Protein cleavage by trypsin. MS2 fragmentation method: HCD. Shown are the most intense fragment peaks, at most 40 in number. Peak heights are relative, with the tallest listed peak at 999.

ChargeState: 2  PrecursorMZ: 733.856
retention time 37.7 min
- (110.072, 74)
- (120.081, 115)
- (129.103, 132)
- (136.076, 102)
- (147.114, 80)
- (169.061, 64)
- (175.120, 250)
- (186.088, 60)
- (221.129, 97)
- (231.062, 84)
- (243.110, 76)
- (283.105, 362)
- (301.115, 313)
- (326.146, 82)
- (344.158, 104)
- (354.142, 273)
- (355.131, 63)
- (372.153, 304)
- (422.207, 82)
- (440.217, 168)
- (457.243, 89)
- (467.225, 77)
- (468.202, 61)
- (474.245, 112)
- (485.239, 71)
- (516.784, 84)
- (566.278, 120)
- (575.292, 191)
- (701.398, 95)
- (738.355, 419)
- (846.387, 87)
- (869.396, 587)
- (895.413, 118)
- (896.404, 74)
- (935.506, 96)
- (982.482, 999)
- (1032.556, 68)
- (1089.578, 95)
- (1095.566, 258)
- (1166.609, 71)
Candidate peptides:
1) EGNAILMYTGNQR - 0.99
Mods: none
Calculated mass: 1465.6984 Da
Intensity explained: 72%
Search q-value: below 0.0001
Observed mass: 1465.697 Da
Fragment assignments: 175.12 = y1 | 474.25 = y4 | 575.29 = y5 | 738.36 = y6 | 869.40 = y7 | 982.48 = y8 | 1095.57 = y9 | 1166.61 = y10 | 301.12 = b3 | 372.15 = b4 | 485.24 = b5 | 169.06 = b2-H2O | 283.11 = b3-H2O | 354.14 = b4-H2O | 467.23 = b5-H2O | 344.16 = a4 | 457.24 = a5 | 186.09 = internal NA | 243.11 = internal NQ | 136.08 = imm(Y)